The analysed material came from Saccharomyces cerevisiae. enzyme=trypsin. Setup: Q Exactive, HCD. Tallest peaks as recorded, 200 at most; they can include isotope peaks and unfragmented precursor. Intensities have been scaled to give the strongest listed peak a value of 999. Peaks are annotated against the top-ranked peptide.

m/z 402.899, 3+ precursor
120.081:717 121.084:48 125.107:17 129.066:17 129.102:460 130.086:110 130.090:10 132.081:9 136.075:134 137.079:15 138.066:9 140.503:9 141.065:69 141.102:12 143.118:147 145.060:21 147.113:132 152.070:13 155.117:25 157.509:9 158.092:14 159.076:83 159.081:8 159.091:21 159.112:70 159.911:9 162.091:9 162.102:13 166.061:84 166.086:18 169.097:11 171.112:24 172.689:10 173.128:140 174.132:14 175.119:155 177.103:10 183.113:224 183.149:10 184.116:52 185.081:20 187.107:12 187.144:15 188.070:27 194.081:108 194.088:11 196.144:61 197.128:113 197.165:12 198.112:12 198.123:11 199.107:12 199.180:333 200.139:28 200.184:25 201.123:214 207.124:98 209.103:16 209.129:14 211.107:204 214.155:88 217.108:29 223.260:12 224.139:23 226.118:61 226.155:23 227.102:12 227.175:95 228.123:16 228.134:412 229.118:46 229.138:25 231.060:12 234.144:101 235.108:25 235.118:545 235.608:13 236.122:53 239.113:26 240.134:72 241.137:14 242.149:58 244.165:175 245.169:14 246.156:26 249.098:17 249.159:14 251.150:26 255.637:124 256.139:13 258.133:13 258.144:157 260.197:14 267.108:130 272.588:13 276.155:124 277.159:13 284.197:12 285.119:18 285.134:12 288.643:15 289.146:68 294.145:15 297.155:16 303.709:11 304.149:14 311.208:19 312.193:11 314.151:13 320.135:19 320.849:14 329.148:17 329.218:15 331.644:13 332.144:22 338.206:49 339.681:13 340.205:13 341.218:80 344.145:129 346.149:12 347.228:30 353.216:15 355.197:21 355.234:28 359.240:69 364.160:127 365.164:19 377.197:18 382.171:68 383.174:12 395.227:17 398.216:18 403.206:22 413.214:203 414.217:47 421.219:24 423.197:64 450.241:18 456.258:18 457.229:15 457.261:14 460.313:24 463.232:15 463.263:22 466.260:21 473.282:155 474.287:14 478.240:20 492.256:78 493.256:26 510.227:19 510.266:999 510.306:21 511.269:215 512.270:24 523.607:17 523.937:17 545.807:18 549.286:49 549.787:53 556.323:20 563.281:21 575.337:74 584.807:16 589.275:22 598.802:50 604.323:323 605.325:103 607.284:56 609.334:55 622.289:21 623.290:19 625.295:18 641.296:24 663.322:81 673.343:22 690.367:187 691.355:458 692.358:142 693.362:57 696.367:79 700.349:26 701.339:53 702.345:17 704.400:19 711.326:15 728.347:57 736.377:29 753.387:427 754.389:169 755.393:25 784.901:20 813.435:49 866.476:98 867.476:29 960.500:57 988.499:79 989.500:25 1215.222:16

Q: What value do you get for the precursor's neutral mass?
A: A neutral mass of 1205.675 Da follows from (m/z − 1.00728) × 3.

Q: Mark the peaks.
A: y1-H2O 129.102, y1-NH3 130.086, y1 147.113, a2 200.139, b2-NH3 211.107, b2 228.134, b2 iso1 229.138, y4^2+ 255.637, y4^2+ iso1 256.139, y2-H2O 258.144, y2 276.155, y2 iso1 277.159, int. LLG 284.197, y6-H2O^2+ 339.681, b3 341.218, int. PHE-H2O 346.149, int. QLL 355.234, int. PHE 364.160, int. PHE iso1 365.164, y7^2+ 377.197, y3 413.214, y3 iso1 414.217, int. SVPH 421.219, int. VPHE 463.232, y4-H2O 492.256, y4-H2O iso1 493.256, y4 510.266, y4 iso1 511.269, y4 iso2 512.270, y5 609.334, y6 696.367, y7 753.387, y7 iso1 754.389, y7 iso2 755.393, y8 866.476, y8 iso1 867.476

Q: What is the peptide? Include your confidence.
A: VQLLGSVPHEK - 0.99

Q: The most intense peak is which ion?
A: m/z 510.266 is y4: the last 4 residues (PHEK), charge 1+.